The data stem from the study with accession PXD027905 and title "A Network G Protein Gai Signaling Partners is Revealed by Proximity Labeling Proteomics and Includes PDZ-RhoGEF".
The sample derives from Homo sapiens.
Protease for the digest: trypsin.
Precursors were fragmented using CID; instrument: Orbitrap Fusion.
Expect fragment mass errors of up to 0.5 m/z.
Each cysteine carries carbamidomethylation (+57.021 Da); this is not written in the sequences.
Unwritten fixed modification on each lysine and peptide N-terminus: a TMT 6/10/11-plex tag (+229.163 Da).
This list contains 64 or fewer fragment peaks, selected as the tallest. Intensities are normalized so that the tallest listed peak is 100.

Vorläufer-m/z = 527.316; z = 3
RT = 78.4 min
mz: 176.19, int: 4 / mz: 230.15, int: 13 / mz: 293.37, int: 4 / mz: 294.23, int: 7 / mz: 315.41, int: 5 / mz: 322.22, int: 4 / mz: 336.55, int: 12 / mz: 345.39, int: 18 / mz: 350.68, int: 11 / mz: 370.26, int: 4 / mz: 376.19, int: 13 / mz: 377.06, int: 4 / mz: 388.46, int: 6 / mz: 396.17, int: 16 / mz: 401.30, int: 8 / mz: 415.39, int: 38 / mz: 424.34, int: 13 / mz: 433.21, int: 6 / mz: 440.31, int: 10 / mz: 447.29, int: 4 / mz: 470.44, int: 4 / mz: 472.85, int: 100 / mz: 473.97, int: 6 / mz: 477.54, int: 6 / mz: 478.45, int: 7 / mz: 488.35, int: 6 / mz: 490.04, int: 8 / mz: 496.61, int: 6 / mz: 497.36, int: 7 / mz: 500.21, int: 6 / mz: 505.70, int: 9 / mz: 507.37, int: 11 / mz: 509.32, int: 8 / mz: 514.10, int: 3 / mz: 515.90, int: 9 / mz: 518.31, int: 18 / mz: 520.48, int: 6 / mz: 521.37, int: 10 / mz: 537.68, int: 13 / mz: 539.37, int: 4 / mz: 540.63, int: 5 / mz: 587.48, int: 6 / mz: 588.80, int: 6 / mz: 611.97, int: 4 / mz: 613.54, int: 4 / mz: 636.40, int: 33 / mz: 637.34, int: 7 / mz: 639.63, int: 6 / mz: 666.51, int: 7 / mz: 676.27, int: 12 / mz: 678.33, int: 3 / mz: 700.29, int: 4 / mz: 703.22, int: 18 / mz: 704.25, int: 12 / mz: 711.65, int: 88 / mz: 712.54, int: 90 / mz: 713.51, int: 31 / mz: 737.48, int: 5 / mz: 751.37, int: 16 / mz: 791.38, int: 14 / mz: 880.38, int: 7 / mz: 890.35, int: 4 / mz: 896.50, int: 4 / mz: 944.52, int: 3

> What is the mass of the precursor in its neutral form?
Result 1578.926 Da; calc: (m/z − 1.00728) × 3.

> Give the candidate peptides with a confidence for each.
KLEDEMK (prob. 99%)

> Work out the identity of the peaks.
* 350.68 = b2++
* 376.19 = y1 or y4++
* 415.39 = b3++
* 472.85 = b4++
* 497.36 = y6++
* 507.37 = y2
* 521.37 = precursor-H2O+++
* 537.68 = b5++
* 587.48 = b1
* 636.40 = y3
* 637.34 = y3 M+1
* 751.37 = y4
* 880.38 = y5
* 944.52 = b4